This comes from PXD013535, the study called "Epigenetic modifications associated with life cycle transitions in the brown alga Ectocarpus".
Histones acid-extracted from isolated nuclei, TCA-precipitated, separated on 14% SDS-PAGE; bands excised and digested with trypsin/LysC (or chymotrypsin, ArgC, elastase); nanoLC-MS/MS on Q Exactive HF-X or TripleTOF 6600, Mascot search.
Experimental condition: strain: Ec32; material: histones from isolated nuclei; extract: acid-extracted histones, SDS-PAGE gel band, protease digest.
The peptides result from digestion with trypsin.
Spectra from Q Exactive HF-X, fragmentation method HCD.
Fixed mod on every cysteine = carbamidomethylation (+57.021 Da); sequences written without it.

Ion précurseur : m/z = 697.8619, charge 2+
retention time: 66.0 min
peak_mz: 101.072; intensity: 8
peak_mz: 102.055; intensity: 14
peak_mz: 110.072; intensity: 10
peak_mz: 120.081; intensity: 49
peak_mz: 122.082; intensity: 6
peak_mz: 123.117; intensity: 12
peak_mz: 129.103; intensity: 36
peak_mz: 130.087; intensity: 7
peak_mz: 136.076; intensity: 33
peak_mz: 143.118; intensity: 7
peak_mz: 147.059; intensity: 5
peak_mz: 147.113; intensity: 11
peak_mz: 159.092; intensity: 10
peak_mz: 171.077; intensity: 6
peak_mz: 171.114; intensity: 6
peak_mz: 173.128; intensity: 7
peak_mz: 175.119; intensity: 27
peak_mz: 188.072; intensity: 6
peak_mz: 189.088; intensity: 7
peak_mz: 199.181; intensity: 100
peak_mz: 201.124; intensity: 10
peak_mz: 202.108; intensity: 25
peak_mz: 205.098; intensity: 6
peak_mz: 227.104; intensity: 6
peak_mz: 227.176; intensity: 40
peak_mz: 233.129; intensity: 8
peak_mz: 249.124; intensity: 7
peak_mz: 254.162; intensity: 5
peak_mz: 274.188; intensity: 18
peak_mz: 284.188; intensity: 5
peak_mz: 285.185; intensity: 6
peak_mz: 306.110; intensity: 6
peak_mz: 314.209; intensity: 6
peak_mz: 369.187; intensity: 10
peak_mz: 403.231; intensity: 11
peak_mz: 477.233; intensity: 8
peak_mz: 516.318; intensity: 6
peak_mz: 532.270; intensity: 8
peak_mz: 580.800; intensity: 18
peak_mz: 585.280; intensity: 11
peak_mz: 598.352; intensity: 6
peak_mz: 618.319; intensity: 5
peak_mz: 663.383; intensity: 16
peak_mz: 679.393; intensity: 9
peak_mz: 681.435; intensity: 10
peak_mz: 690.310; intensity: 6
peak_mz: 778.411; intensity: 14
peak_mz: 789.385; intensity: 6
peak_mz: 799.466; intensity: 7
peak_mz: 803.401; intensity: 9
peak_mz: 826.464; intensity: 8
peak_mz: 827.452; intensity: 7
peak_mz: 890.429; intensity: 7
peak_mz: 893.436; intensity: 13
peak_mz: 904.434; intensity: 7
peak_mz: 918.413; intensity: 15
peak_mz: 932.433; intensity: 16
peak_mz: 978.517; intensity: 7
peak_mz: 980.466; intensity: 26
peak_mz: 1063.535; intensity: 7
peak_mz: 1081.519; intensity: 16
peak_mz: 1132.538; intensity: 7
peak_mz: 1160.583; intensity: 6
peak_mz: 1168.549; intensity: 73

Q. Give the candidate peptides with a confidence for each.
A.
1. LLSTSDDFIEVR - almost certain, 99%

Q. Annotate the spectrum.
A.
- y1, 175.12
- y2, 274.19
- y3, 403.23
- y4, 516.32
- y5, 663.38
- y6, 778.41
- y7, 893.44
- y8, 980.47
- y9, 1081.52
- y10, 1168.55
- b2, 227.18
- b3, 314.21
- a2, 199.18
- internal ST-H2O, 171.08
- internal LS-CO, 173.13
- internal ST, 189.09
- internal LS, 201.12
- imm(E), 102.06
- imm(F), 120.08

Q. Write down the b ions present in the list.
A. b2 and b3.

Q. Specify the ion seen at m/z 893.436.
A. The peak at m/z 893.436 is assigned to y7, which represents the last 7 residues (DDFIEVR), charge 1+.